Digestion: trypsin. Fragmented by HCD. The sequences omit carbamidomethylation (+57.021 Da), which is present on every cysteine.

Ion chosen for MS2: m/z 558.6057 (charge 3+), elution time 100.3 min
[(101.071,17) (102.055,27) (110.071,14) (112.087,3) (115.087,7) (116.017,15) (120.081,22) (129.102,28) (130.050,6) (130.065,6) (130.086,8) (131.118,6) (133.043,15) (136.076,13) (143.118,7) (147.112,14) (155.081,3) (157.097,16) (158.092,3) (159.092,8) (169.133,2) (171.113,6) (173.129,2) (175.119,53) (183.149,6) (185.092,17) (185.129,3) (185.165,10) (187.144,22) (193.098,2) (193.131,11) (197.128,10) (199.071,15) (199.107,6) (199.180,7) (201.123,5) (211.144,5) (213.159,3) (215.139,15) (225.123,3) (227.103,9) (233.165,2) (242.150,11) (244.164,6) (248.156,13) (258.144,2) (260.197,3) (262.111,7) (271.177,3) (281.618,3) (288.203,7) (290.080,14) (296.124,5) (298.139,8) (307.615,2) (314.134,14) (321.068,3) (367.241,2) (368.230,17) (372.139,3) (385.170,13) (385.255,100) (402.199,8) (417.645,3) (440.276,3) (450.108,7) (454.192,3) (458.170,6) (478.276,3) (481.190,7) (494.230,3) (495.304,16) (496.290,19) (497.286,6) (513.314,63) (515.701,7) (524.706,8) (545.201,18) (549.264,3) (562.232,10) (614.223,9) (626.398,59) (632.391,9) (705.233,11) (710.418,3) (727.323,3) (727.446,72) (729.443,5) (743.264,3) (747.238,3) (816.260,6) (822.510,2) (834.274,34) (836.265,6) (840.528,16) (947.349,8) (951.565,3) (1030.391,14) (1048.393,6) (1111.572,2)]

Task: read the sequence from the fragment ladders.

Neutral precursor mass: 1672.795 Da, from m/z 558.6057 at charge 3+.

Stepping through the y ions from the C-terminus, beginning from water plus a proton (19.018):
y1 175.119: +156.101 = R
y2 288.203: +113.084 = L/I
y3 385.255: +97.052 = P
y4 513.314: +128.059 = Q
y5 626.398: +113.084 = L/I
y6 727.446: +101.048 = T
y7 840.528: +113.082 = L/I
Final y -> MH+: 833.27 = a stretch of undetermined residues

b series read N-terminus first; origin at a proton (1.007):
b2 185.092: +184.085 = a gap that fits P + S (order open)
b3 314.134: +129.042 = E
b4 385.170: +71.036 = A
b5 545.201: +160.031 = C(+57.02)
b6 705.233: +160.032 = C(+57.02)
b7 834.274: +129.041 = E

Reading, N- to C-terminus: [184.085]EACCELTLQPLR (unresolved stretches are given as masses). Read L as L or I.

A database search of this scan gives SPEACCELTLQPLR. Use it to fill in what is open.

SP accounts for the 184.085 gap (calc. 184.085).
The peptide's calculated mass is 1672.791 Da.

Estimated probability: 98%
Peak assignments:
m/z 385.255: y3
m/z 727.446: y6
m/z 513.314: y4
m/z 626.398: y5
m/z 175.119: y1
m/z 834.274: b7
m/z 102.055: immonium E
m/z 187.144: int LT-CO
m/z 496.290: y4-NH3
m/z 545.201: b5
m/z 185.092: b2
m/z 101.071: immonium Q
m/z 368.230: y3-NH3
m/z 495.304: y4-H2O
m/z 157.097: a2
m/z 840.528: y7
m/z 133.043: immonium C(cam)
m/z 215.139: int LT
m/z 290.080: int CE
m/z 314.134: b3
m/z 1030.391: b9-H2O
m/z 385.170: b4
m/z 242.150: int LQ
m/z 193.131: y3++
m/z 705.233: b6
m/z 197.128: int LT-H2O
m/z 227.103: int PE
m/z 298.139: int PEA
m/z 288.203: y2
m/z 450.108: int CCE
m/z 183.149: int PL-CO
m/z 816.260: b7-H2O
m/z 199.107: int PE-CO
m/z 458.170: int PEAC
m/z 296.124: b3-H2O
m/z 211.144: int PL
m/z 321.068: int CC
m/z 710.418: y6-NH3
m/z 158.092: y1-NH3
m/z 271.177: y2-NH3
m/z 951.565: y8-H2O
m/z 112.087: immonium R-NH3
m/z 747.238: int PEACCE
m/z 822.510: y7-H2O